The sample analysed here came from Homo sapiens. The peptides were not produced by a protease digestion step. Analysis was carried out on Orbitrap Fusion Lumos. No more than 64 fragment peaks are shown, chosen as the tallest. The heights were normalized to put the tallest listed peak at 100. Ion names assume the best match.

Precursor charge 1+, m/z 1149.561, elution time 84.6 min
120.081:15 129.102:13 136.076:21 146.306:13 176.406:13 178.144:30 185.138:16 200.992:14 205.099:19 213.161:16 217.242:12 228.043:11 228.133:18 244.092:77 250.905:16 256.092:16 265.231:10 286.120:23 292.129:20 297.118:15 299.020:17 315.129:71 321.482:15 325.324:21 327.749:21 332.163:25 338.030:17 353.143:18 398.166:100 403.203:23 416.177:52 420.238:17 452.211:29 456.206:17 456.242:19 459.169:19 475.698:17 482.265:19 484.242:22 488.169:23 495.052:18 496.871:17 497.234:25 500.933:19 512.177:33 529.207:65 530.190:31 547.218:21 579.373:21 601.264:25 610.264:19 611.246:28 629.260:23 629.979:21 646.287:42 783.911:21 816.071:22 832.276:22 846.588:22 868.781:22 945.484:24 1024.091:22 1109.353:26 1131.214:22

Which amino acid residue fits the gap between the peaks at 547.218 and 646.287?
Difference 99.069, in line with valine (V) (residue mass 99.068).

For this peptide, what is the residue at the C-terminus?
W (tryptophan).

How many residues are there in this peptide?
Length: 10 residues.

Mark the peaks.
205.10: y1+
292.13: y2+
244.09: b2+
315.13: b3+
416.18: b4+
547.22: b5+
646.29: b6+
945.48: b9+
529.21: b5-H2O+
530.19: b5-NH3+
629.26: b6-NH3+
332.16: internal TMV
403.20: internal ATMV

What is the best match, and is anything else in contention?
NEATMVLVSW, almost certain, 99%